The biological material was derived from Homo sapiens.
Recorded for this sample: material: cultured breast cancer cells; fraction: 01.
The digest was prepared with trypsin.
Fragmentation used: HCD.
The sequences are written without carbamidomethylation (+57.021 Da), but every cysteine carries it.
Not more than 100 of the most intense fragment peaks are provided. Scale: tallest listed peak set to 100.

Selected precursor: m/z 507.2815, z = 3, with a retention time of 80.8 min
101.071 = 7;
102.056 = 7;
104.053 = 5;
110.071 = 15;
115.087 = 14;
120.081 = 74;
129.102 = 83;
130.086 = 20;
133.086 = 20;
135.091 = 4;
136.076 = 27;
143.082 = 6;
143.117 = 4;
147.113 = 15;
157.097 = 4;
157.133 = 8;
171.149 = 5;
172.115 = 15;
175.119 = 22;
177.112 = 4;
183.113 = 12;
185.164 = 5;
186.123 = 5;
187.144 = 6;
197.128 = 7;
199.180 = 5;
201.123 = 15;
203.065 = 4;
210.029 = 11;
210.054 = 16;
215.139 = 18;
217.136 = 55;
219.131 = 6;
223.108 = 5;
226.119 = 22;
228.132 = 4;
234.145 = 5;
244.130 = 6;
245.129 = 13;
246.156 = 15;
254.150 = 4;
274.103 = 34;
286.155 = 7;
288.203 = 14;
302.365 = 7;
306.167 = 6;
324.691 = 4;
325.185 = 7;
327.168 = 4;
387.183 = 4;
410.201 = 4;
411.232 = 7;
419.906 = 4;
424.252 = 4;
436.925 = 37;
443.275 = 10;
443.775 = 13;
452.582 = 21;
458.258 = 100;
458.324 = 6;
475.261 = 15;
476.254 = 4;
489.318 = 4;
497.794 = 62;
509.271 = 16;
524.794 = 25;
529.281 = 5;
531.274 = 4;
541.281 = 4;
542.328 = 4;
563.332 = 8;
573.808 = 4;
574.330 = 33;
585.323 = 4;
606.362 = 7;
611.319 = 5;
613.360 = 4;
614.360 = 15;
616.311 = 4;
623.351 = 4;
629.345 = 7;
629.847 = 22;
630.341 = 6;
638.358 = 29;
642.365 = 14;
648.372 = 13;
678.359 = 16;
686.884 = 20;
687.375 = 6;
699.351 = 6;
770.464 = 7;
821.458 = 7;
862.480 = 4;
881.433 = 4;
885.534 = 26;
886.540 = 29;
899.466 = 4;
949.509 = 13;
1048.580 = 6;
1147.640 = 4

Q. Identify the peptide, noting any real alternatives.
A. FPQVVSALDKM[Oxidation]IR [0.99]

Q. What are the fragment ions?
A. 175.12 is y1 | 288.20 is y2 | 563.33 is y4 | 678.36 is y5 | 862.48 is y7 | 949.51 is y8 | 475.26 is y8(2+) | 1048.58 is y9 | 524.79 is y9(2+) | 1147.64 is y10 | 574.33 is y10(2+) | 638.36 is y11(2+) | 686.88 is y12(2+) | 458.26 is y12(3+) | 245.13 is b2 | 614.36 is y5-CH4SO | 542.33 is y10-CH4SO(2+) | 606.36 is y11-CH4SO(2+) | 629.85 is y11-NH3(2+) | 217.14 is a2 | 325.19 is internal-PQV | 424.25 is internal-PQVV | 101.07 is Q immonium | 104.05 is M immonium | 120.08 is F immonium